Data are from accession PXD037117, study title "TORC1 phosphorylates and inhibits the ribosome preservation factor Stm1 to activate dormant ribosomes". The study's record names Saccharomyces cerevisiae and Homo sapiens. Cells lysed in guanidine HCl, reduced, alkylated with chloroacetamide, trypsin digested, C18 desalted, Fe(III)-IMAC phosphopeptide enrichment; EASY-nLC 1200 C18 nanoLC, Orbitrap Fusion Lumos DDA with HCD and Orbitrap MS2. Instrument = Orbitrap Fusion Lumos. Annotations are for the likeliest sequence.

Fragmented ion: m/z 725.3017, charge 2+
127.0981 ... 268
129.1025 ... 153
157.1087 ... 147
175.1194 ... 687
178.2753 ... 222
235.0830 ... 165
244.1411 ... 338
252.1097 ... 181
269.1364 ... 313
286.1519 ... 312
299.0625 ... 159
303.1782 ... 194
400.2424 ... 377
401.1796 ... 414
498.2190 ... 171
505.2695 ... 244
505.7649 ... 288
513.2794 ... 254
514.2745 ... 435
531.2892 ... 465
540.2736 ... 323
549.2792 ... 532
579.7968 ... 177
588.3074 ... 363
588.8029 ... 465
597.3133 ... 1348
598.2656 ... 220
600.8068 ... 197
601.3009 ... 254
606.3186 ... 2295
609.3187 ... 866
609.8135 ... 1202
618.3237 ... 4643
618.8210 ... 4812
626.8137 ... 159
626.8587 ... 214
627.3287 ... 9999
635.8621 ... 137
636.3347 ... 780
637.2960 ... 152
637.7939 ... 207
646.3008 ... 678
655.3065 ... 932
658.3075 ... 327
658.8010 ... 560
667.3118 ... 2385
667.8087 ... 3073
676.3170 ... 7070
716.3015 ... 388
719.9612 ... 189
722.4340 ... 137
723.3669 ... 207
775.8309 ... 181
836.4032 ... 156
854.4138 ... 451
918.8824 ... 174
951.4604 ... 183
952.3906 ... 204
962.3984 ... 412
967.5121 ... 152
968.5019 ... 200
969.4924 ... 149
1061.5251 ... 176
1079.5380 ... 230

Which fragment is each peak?
y1+ +R = 175.1194, y3+ +RS(+79.97) = 498.2190, b2+ +ER = 286.1519, b3+ +D = 401.1796, b7+ = 952.3906, y1-H2O+ = 157.1087, y2-H3PO4+ = 244.1411, y3-H3PO4+ = 400.2424, y7-H3PO4+ = 951.4604, b7-H3PO4+ = 854.4138, b8-H3PO4++ = 505.7649, p-H3PO4++ = 676.3170, p-H2O++ = 716.3015

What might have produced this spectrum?
- ERDLS(+79.97)RDRS(+79.97)R, 98%

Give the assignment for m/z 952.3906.
The annotation at m/z 952.3906 is b7+, which stands for the first 7 residues (ERDLSRD), charge 1+.

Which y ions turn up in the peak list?
y1 and y3.

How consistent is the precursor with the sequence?
The computed m/z is 725.3034; the error is therefore -2.4 ppm.

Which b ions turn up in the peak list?
b2, b3 and b7.